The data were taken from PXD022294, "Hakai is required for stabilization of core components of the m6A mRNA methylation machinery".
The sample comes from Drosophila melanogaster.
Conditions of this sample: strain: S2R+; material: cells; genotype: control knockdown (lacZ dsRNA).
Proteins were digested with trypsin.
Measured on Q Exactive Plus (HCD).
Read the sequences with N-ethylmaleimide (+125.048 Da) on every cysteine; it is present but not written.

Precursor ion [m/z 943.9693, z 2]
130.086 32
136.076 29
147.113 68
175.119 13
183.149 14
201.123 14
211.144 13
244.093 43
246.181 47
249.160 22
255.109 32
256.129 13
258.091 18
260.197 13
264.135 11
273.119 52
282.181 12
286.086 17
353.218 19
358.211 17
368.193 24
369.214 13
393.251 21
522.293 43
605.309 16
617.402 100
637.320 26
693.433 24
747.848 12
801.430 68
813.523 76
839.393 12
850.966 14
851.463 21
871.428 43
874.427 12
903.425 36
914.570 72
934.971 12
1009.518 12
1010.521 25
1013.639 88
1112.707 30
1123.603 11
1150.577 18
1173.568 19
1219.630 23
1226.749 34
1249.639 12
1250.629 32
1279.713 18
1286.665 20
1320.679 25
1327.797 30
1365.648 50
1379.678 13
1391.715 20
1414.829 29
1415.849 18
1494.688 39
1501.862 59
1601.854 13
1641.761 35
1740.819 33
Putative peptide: GCPLAAVERLDDEFVK
Certainty: 99%
Mods: only the fixed ones; Formula: C83H131N21O27S; Calculated monoisotopic mass: 1885.9244 Da; Precursor mass error: -0.2 ppm; From protein: Eukaryotic translation initiation factor 3 subunit C (eIF3c, A1ZAX1); Neutral mass: 1885.924 Da; Order not fixed by the main ion series: G1-C2, P3-L4, E8-D11
Fragment assignments:
130.086 32 y1-NH3
136.076 29 ?
147.113 68 y1
175.119 13 ?
183.149 14 ?
201.123 14 ?
211.144 13 ?
244.093 43 ?
246.181 47 y2
249.160 22 ?
255.109 32 ?
256.129 13 ?
258.091 18 a2
260.197 13 ?
264.135 11 ?
273.119 52 ?
282.181 12 int(PLA)
286.086 17 b2
353.218 19 int(PLAA)
358.211 17 ?
368.193 24 ?
369.214 13 ?
393.251 21 y3
522.293 43 y4
605.309 16 ?
617.402 100 ?
637.320 26 y5
693.433 24 ?
747.848 12 b13^2
801.430 68 y14^2
813.523 76 ?
839.393 12 ?
850.966 14 ?
851.463 21 ?
871.428 43 ?
874.427 12 ?
903.425 36 ?
914.570 72 ?
934.971 12 precursor-H2O^2
1009.518 12 ?
1010.521 25 ?
1013.639 88 ?
1112.707 30 ?
1123.603 11 ?
1150.577 18 y9
1173.568 19 ?
1219.630 23 ?
1226.749 34 ?
1249.639 12 y10
1250.629 32 b11
1279.713 18 ?
1286.665 20 ?
1320.679 25 y11
1327.797 30 ?
1365.648 50 b12
1379.678 13 ?
1391.715 20 y12
1414.829 29 ?
1415.849 18 ?
1494.688 39 b13
1501.862 59 ?
1601.854 13 y14
1641.761 35 b14
1740.819 33 b15
Likely co-fragmented peptide: GNTLSSTNVVTPVPFLLK [z=2] - y2 (260.197), b3 (273.119), y5 (617.402), y7 (813.523), b9 (874.427), y8 (914.570), y9 (1013.639), y10 (1112.707), y11 (1226.749), y12 (1327.797), y13 (1414.829), y14 (1501.862)